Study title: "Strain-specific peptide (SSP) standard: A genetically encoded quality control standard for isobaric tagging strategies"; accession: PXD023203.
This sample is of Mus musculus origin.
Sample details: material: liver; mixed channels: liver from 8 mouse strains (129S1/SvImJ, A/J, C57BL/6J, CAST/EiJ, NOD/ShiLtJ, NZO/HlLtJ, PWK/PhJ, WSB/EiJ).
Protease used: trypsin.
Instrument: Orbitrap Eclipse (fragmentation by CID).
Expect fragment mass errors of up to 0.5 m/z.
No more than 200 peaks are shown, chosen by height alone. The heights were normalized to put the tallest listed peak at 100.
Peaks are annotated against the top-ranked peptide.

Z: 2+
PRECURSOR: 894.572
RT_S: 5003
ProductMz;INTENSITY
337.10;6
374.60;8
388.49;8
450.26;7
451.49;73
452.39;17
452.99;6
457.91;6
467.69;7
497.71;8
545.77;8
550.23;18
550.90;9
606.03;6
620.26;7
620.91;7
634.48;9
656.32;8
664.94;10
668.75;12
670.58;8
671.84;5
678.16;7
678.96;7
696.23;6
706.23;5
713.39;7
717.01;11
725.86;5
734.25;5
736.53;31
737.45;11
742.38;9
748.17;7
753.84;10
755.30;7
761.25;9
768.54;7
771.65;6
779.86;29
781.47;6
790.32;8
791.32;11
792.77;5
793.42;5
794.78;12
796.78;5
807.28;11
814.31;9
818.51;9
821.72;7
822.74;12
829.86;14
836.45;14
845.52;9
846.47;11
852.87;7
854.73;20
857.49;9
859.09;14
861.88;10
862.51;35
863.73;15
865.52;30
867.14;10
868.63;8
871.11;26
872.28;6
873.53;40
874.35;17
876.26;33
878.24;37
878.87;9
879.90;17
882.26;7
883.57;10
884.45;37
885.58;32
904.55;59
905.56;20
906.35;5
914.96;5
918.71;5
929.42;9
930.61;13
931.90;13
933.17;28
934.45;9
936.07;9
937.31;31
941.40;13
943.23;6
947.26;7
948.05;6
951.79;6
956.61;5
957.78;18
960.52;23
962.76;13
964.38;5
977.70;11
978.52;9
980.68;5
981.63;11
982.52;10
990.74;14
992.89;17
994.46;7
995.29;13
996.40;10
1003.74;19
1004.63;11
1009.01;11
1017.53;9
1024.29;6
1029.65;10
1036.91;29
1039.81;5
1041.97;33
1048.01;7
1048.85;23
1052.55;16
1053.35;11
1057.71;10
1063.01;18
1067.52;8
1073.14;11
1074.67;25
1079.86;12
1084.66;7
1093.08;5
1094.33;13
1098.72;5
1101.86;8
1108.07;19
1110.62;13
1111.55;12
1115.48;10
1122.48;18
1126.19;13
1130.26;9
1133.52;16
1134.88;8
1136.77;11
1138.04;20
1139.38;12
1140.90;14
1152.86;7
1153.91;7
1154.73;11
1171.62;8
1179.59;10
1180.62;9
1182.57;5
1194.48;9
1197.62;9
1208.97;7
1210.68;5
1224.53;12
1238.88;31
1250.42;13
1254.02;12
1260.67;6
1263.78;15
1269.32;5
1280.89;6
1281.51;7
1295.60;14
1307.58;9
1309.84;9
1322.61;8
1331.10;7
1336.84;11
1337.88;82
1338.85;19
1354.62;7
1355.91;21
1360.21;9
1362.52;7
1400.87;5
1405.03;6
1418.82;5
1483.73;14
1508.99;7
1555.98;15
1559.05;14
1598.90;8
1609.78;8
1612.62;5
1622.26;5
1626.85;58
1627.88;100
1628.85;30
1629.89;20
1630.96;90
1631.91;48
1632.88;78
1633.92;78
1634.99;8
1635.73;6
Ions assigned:
1337.88	b6
451.49	y1
904.55	y5
884.45	b2
736.53	y3
1238.88	b5
905.56	y5 13C
1338.85	b6 13C
981.63	b3
737.45	y3 13C
1336.84	y6
First choice: (tmtpro)-FK(tmtpro)PAWVK(tmtpro) (98%)
Theoretical neutral mass: 1787.1279 Da; Intensity explained: 13%; Bond coverage: 6 of 6; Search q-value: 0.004; Residues whose order the peaks leave open: none